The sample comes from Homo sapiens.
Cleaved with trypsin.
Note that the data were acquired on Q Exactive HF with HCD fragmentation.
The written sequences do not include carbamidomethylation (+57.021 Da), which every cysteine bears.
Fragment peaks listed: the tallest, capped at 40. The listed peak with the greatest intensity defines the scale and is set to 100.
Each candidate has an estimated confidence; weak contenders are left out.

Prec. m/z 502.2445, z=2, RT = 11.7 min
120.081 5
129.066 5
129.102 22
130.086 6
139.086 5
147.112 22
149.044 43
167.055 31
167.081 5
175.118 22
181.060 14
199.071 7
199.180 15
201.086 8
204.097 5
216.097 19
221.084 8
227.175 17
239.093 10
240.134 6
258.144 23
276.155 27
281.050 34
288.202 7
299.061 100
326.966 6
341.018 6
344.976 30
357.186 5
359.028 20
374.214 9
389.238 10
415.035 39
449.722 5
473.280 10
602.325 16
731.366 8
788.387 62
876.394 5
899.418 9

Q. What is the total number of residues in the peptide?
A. The peptide is 9 residues long.

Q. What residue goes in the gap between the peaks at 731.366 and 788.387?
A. They sit 57.021 apart, and that matches glycine (G) (residue mass 57.021).

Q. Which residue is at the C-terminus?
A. R = arginine.

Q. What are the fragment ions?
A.
788.387  y7
175.118  y1
216.097  b2
602.325  y5
473.280  y4
374.214  y3
899.418  y8-NH3
731.366  y6
199.071  b2-NH3
449.722  y8-H2O^2
357.186  y3-NH3

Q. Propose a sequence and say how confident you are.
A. SQGEEVAQR (firm, 99%)

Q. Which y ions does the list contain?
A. y1, y3, y4, y5, y6 and y7.